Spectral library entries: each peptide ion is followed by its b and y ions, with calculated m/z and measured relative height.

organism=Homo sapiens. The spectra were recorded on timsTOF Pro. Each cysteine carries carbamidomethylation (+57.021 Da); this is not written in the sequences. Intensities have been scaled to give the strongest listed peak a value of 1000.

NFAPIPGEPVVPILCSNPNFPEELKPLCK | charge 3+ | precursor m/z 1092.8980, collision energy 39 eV
262.119 = 740 = b2
333.156 = 527 = b3
430.208 = 541 = b4
517.280 = 404 = y4
543.293 = 521 = b5
697.367 = 815 = b7
973.479 = 582 = y16^2+
1128.082 = 781 = y19^2+
1226.142 = 1000 = y21^2+
1367.701 = 623 = y24^2+
1472.769 = 733 = y26^2+

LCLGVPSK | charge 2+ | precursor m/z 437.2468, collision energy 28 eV
234.145 = 1000 = y2
331.198 = 762 = y3
430.266 = 164 = y4
487.287 = 484 = y5
543.296 = 590 = b5
600.372 = 951 = y6
760.402 = 853 = y7

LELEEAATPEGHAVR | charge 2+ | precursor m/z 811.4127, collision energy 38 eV
243.134 = 879 = b2
356.218 = 991 = b3
485.261 = 689 = b4
539.305 = 983 = y5
614.303 = 1000 = b5
668.347 = 819 = y6
685.340 = 422 = b6
756.377 = 638 = b7
765.400 = 991 = y7
857.425 = 785 = b8
866.448 = 86 = y8
937.485 = 612 = y9
1008.522 = 354 = y10
1137.565 = 362 = y11
1266.607 = 448 = y12

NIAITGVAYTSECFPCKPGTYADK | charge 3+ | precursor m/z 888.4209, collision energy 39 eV
299.171 = 663 = b3
412.255 = 535 = b4
496.240 = 273 = y4
513.303 = 814 = b5
669.393 = 314 = b7
751.362 = 523 = y7
830.361 = 587 = y14^2+
879.457 = 582 = y8
880.885 = 488 = y15^2+
997.935 = 1000 = y17^2+
1039.488 = 360 = y9
1047.469 = 390 = y18^2+
1075.980 = 448 = y19^2+
1126.504 = 518 = y20^2+
1136.541 = 500 = y10
1183.046 = 430 = y21^2+
1218.564 = 419 = y22^2+
1220.616 = 430 = b12
1283.609 = 192 = y11
1659.714 = 110 = y14